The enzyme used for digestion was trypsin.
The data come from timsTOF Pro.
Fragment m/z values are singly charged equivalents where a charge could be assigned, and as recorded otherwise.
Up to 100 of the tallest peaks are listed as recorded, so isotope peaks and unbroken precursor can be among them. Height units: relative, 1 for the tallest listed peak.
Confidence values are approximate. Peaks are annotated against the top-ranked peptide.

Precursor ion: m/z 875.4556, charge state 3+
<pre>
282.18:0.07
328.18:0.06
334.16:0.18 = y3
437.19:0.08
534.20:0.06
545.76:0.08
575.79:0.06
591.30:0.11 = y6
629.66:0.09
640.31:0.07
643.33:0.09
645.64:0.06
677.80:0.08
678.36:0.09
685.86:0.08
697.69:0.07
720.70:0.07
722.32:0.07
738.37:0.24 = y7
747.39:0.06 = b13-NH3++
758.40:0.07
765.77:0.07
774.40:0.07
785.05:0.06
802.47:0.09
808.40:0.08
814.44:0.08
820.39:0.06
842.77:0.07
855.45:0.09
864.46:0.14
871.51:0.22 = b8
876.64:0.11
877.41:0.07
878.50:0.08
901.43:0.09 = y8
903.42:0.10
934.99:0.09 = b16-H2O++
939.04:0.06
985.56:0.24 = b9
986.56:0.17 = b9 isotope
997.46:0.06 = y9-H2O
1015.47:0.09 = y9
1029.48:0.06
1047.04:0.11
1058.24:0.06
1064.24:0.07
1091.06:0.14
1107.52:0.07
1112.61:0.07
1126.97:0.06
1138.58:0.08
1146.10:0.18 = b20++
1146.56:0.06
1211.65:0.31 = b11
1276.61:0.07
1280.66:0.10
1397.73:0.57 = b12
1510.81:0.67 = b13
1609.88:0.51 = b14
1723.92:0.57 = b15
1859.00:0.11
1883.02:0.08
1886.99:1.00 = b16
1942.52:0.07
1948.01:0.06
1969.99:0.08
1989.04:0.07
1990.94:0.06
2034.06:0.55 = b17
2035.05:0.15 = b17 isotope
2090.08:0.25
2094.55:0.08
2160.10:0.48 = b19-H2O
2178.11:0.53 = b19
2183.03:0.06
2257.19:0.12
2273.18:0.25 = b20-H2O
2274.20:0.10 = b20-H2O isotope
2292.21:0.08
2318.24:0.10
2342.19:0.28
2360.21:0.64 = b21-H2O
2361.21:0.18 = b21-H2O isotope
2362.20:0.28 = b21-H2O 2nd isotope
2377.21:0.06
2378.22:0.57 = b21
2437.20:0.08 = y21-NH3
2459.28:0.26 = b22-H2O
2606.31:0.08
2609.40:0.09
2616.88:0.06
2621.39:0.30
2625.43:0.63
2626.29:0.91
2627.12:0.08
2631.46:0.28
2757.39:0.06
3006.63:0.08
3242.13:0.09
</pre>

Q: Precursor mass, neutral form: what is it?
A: It comes to 2623.345 Da, via (m/z − 1.00728) × 3.

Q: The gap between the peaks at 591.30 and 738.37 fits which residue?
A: It works out to 147.07, which fits phenylalanine (F) (residue mass 147.07).

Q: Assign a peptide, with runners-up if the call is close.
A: AVVHTHLLNPEWLVNYFGSLSVE
ID confidence: near certain

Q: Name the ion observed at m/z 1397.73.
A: That's b12 at m/z 1397.73, in other words the first 12 residues (AVVHTHLLNPEW), charge 1+.

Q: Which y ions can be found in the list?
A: y3, y6, y7, y8 and y9.

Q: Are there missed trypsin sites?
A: No missed sites.